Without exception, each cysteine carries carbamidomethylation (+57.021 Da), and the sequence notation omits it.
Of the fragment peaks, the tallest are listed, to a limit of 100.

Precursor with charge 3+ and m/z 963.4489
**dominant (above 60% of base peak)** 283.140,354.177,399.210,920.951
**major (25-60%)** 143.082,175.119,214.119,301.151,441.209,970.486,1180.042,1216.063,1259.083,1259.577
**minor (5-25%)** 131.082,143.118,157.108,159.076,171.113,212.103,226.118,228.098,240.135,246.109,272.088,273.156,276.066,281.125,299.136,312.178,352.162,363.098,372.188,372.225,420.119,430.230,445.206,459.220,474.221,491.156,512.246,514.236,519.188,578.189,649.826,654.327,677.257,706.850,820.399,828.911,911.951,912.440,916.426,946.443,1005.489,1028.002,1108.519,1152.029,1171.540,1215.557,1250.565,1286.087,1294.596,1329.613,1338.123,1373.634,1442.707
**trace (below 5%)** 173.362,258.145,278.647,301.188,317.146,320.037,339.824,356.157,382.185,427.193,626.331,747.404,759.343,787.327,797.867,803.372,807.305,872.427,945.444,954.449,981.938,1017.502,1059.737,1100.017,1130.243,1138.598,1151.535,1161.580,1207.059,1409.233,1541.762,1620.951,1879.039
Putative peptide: (+43.01)-VASASAGSCDVPSPFNHRPGSHLDSHR
Probability correct: 99%
Modified residues: carbamylation on the N-terminus
Formula: C119H182N42O41S
Calculated mass: 2887.3168 Da
Mass error: +2.8 ppm
Share of listed intensity explained: 76%
Protein match: Drebrin (DBN1, Q16643)
Protein positions: 300-326
Order not shown by the fragments: S8-C9, P14-F15, P19-L23
Peak labels:
131.08	internal AS-CO
143.08	b1
157.11	y1-H2O
159.08	internal AS
175.12	y1
214.12	b2
228.10	internal SAS-H2O
246.11	internal SAS
273.16	a3
276.07	internal CD
283.14	b3-H2O
301.15	b3
312.18	y2
317.15	internal ASAS
354.18	b4-H2O
363.10	internal SCD
372.19	b4
382.19	y3-NH3
399.21	y3
420.12	internal GSCD
441.21	b5-H2O
459.22	b5
512.25	b6-H2O
514.24	y4
649.83	y11^2+
706.85	y12^2+
820.40	y14-NH3^2+
828.91	y14^2+
872.43	y15^2+
911.95	y16-H2O^2+
912.44	y16-NH3^2+
920.95	y16^2+
970.49	y17^2+
1005.49	y9
1028.00	y18^2+
1151.54	y20^2+
1161.58	y10
1171.54	y21-NH3^2+
1180.04	y21^2+
1207.06	y22-NH3^2+
1215.56	y22^2+
1216.06	y22^2+ isotope
1250.57	y23-NH3^2+
1259.08	y23^2+
1259.58	y23^2+ isotope
1286.09	y24-NH3^2+
1294.60	y24^2+
1338.12	y25^2+
1373.63	y26^2+
1541.76	y13-H2O

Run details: In terms of species, the sample is from Homo sapiens. Recorded for this sample: clinical group: histologically normal; time: fetal; material: brain; extract: basic reversed-phase peptide fractionation; method: basic reversed-phase fractionation, LTQ Orbitrap Elite; fraction: 09. The protein sample was treated with trypsin for digestion. Precursors were fragmented using HCD.